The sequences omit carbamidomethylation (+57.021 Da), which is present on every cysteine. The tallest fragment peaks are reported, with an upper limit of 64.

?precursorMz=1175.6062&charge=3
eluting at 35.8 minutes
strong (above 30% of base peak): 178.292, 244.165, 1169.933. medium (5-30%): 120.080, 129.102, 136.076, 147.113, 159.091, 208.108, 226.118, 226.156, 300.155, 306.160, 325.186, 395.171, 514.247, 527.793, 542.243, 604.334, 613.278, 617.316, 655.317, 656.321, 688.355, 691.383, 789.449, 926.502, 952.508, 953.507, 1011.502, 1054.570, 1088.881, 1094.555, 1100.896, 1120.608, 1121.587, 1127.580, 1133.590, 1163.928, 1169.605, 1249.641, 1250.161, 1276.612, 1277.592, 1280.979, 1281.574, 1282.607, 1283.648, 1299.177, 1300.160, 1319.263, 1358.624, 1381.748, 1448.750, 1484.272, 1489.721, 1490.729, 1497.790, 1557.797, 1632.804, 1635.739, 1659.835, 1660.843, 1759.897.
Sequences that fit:
* QPWFAGNKVTYVDFLVYDVLDQHRIFEPK 0.90
Modified residues: none
Formula: C168H242N40O44
Calculated mass: 3523.7929 Da
Error: +1.1 ppm
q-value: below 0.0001
Species: Mus musculus
Precursor neutral mass: 3523.797 Da
Residues the ladder does not order: Q1-P2, W3-V16, Y17-D18, V19-L20, R24-E27
Annotated peaks:
147.11,y1
244.17,y2
789.45,y6
926.50,y7
1054.57,y8
527.79,y8++
1169.61,y9
1381.75,y11
691.38,y11++
1659.84,y13
226.12,b2
1300.16,b22++
129.10,y1-H2O
226.16,y2-H2O
208.11,b2-H2O
395.17,b3-NH3
542.24,b4-NH3
613.28,b5-NH3
1011.50,b9-NH3
1489.72,b13-NH3
1632.80,b27-NH3++
1169.93,precursor-NH3+++
120.08,immonium F
136.08,immonium Y
159.09,immonium W
1490.73,b13-NH3 13C
1660.84,y13 13C

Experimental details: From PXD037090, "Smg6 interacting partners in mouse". The sample is from Mus musculus. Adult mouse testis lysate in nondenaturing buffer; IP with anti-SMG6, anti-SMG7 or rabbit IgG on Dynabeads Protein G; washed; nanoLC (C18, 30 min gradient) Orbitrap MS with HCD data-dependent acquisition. Digestion of the proteins employed trypsin. Fragmentation: HCD; instrument: LTQ Orbitrap Elite.